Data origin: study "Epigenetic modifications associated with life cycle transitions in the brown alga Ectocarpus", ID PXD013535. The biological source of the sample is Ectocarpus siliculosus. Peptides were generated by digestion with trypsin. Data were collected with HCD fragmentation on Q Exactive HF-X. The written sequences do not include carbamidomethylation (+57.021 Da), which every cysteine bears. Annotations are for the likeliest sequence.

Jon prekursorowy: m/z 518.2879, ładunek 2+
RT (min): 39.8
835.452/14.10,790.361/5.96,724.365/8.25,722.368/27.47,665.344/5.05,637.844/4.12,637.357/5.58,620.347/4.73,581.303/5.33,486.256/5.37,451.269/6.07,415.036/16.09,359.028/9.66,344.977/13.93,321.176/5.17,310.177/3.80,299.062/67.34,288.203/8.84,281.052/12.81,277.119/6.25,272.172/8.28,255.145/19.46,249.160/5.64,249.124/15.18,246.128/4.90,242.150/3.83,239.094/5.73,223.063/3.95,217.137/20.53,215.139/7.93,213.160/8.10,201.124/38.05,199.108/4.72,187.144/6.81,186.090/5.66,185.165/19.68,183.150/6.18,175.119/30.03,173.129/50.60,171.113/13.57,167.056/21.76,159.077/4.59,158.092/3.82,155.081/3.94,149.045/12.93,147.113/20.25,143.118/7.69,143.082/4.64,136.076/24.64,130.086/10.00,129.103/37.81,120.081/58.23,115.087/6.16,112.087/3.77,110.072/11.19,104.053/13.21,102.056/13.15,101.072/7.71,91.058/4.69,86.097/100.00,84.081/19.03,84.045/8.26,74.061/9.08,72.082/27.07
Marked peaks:
147.113: y(1) +K
321.176: y(3) +SS
665.344: y(7)
722.368: y(8) +G
835.452: y(9) +I
201.124: b(2) +SL
129.103: y(1)-H2O
130.086: y(1)-NH3
173.129: a(2)
84.081: Imm-K-NH3
86.097: Imm-L/I
Candidates, best first:
- SLIGGSSLSSK [confident]
Mods: none; Chemical formula: C43H78N12O17; Mass error: +0.4 ppm; Matched intensity: 35%; Bond coverage: 5 of 10; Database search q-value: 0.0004; Source protein: PsbP C-terminal domain-containing protein (Esi_0368_0002, D8LLI1); Stretches of unproven order: S1-L2, G5-L8